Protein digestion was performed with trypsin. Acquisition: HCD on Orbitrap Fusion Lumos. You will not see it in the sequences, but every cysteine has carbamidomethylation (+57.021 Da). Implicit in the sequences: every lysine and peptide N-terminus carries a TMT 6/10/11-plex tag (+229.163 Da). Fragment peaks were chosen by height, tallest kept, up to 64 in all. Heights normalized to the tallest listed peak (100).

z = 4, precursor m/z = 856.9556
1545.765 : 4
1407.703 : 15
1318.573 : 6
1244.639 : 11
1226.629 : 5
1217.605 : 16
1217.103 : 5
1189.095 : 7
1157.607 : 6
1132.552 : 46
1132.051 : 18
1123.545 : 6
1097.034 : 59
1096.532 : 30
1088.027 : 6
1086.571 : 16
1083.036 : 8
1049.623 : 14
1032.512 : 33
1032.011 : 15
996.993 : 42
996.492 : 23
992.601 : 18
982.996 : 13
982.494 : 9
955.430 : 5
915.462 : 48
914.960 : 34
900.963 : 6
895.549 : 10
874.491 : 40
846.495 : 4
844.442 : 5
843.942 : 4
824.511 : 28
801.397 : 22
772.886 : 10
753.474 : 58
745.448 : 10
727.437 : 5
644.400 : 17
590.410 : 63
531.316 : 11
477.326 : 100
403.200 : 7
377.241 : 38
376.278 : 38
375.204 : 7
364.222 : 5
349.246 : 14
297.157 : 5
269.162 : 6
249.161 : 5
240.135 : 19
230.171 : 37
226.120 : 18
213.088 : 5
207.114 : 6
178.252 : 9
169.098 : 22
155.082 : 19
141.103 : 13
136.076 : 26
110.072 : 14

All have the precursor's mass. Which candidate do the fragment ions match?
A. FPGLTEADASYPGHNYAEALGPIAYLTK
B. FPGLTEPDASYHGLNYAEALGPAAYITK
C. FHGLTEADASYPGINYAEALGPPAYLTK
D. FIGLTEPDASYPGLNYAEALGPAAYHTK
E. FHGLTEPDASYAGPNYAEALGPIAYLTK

B, namely FPGLTEPDASYHGLNYAEALGPAAYITK. Ion matches (b and y): 10 for A, 25 for B, 6 for C, 3 for D and 6 for E.

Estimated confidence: almost certain, 99%
Identified fragments: 110.072: immonium H, 136.076: immonium Y, 141.103: internal PA-CO, 155.082: internal PG, 169.098: internal PA, 213.088: internal PD, 226.120: internal GPA, 230.171: intact tag, 240.135: internal PAA, 297.157: internal GPAA, 349.246: a1+, 376.278: y1+, 377.241: b1+, 403.200: internal PAAY, 477.326: y2+, 531.316: b3+, 590.410: y3+, 644.400: b4+, 727.437: b5-H2O+, 745.448: b5+, 753.474: y4+, 772.886: b12++, 801.397: b13++, 824.511: y5+, 846.495: a6+, 874.491: b6+, 895.549: y6+, 914.960: b15++, 915.462: b15++ 13C, 992.601: y7+, 996.492: b16++, 996.993: b16++ 13C, 1032.011: b17++, 1032.512: b17++ 13C, 1049.623: y8+, 1086.571: b8+, 1088.027: b18-NH3++, 1096.532: b18++, 1097.034: b18++ 13C, 1123.545: b19-NH3++, 1132.051: b19++, 1132.552: b19++ 13C, 1157.607: b9+, 1217.103: b21++, 1226.629: b10-H2O+, 1244.639: b10+, 1407.703: b11+